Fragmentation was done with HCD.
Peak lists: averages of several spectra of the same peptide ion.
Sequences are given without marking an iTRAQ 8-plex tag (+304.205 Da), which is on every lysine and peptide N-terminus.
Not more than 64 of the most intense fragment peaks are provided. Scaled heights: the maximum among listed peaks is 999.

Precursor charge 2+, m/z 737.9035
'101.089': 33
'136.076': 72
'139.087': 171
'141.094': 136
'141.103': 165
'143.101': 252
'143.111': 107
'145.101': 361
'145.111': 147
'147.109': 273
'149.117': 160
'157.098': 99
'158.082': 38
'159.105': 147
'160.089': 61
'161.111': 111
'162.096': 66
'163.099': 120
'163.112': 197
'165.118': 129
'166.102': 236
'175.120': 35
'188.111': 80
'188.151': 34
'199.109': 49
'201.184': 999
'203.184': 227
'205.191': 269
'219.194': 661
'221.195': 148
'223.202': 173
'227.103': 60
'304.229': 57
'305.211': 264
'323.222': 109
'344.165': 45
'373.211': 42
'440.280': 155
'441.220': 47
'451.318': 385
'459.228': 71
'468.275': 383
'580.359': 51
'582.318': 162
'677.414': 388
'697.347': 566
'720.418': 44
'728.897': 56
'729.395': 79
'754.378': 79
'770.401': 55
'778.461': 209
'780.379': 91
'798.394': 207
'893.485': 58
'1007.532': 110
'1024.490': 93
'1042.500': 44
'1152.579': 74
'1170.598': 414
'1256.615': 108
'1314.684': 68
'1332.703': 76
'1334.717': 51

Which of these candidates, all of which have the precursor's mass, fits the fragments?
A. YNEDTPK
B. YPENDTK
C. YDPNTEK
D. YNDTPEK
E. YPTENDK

D

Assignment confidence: 0.99
Ions assigned: 697.35 = b3 | 677.41 = y3 | 451.32 = y1 | 468.28 = b1 | 305.21 = whole tag | 778.46 = y4 | 798.39 = b4 | 582.32 = b2 | 440.28 = a1 | 1007.53 = y6 | 1024.49 = b6 | 780.38 = b4-H2O | 729.40 = prec-NH3²⁺ | 136.08 = immonium Y | 893.49 = y5 | 728.90 = prec-H2O²⁺ | 770.40 = a4 | 580.36 = y2